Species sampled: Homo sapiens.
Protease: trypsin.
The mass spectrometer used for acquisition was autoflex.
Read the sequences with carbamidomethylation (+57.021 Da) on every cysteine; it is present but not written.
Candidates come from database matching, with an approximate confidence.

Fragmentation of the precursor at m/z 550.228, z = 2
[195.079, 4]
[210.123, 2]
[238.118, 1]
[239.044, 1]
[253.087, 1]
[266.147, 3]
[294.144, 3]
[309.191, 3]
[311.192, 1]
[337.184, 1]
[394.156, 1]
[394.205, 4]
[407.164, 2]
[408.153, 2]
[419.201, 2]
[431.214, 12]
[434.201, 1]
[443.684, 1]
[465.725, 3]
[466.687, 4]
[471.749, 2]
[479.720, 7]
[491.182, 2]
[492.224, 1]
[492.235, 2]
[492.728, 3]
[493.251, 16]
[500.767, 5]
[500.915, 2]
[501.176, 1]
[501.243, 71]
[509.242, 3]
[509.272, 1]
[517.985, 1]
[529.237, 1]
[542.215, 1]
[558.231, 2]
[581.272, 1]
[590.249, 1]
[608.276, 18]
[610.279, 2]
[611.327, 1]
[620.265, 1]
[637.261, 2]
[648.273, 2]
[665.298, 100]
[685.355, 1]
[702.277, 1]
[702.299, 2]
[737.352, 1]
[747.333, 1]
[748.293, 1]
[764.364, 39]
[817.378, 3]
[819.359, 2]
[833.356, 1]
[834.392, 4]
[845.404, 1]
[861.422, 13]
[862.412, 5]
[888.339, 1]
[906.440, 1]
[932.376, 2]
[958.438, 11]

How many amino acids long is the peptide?
10 residues long.

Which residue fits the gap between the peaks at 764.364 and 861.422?
Spacing 97.058 -> proline (P), residue mass 97.053.

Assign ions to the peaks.
b3-H3PO4 238.118
b2 239.044
b4-H3PO4 337.184
b5-H3PO4 394.205
y3-NH3 419.201
y8 2+ 431.214
y9-H3PO4 2+ 465.725
y4 493.251
p-H3PO4 2+ 501.243
b6-H3PO4 509.242
y5 608.276
y6-NH3 648.273
y6 665.298
y7-NH3 747.333
y7 764.364
y8 861.422

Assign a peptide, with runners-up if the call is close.
AS[Phospho]PVGDGNFR (almost certain)

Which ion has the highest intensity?
m/z 665.298 is y6: the last 6 residues (GDGNFR), charge 1+.

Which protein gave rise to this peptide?
C2 domain-containing protein 5 (C2CD5, Q86YS7), residues 851 to 860.

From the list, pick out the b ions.
b2.